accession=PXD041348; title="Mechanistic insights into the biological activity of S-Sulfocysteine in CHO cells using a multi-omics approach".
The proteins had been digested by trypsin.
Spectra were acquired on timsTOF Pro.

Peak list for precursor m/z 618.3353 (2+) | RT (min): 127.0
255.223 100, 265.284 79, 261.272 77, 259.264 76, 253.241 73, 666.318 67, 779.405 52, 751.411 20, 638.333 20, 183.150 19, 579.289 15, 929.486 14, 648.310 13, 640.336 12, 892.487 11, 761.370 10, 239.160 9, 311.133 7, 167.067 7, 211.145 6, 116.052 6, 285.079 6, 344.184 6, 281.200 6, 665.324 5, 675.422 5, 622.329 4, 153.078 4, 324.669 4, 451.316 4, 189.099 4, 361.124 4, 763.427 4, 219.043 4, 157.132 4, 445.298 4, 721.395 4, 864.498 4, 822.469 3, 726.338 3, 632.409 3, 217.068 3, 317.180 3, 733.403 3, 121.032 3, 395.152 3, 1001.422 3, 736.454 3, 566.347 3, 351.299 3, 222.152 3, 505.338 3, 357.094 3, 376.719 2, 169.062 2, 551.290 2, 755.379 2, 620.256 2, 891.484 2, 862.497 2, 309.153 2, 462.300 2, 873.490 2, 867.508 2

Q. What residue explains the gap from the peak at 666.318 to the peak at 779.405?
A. The gap comes to 113.087. The residue that fits is leucine or isoleucine (L/I), residue mass 113.084.

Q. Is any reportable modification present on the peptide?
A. Yes. Modification list: a TMTpro tag on the N-terminus and carbamidomethylation on C1.

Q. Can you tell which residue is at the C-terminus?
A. D, aspartate.

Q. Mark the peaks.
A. 344.184 y3 | 579.289 b2 | 666.318 b3 | 779.405 b4 | 892.487 b5 | 648.310 b3-H2O | 551.290 a2 | 638.333 a3 | 751.411 a4 | 864.498 a5

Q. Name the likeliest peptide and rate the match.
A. [TMTpro]-C[Carbamidomethyl]NSLLPLD
Est. probability: 0.85

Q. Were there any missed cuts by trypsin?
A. Count: 0.